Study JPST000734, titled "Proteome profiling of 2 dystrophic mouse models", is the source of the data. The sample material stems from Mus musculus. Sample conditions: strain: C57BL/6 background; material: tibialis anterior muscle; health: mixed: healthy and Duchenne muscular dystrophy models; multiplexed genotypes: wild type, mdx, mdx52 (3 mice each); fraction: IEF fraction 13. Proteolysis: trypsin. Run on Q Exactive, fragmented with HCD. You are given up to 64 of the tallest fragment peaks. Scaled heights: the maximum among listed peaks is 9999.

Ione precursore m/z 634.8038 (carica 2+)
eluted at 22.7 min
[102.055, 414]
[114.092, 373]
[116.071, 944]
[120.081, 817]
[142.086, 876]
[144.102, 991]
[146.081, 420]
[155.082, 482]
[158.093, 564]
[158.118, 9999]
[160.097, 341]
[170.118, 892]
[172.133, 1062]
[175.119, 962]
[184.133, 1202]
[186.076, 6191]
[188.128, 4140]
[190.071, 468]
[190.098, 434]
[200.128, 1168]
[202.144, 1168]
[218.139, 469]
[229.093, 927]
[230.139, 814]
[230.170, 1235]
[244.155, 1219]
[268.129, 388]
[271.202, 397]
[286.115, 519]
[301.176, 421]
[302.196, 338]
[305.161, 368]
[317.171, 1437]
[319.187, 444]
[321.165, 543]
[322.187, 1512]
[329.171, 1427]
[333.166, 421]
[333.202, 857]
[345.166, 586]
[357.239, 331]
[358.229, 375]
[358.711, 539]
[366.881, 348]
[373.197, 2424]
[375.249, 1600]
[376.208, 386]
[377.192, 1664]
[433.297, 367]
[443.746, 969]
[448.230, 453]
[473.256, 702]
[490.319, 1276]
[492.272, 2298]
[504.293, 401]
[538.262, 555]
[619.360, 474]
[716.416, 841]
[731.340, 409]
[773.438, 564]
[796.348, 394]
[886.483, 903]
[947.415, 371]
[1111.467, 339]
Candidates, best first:
1. [TMT6plex]-QDEESEFR: 90%
Mods: a TMT 6/10/11-plex tag on the N-terminus; Chemical formula: C50[13C]4H82N13[15N]O21; Monoisotopic mass: 1267.5883 Da; Mass error: +3.7 ppm; Intensity explained: 13%; Bond coverage: 5 of 7; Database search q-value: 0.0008; Protein match: 28S rRNA (uridine-N(3))-methyltransferase (Spout1, Q3UHX9)
Interpreted peaks: 175.119 = y1, 322.187 = y2, 538.262 = y4, 796.348 = y6, 358.229 = b1, 473.256 = b2, 731.340 = b4, 947.415 = b6, 158.093 = y1-NH3, 305.161 = y2-NH3, 102.055 = immonium E, 120.081 = immonium F, 230.170 = intact tag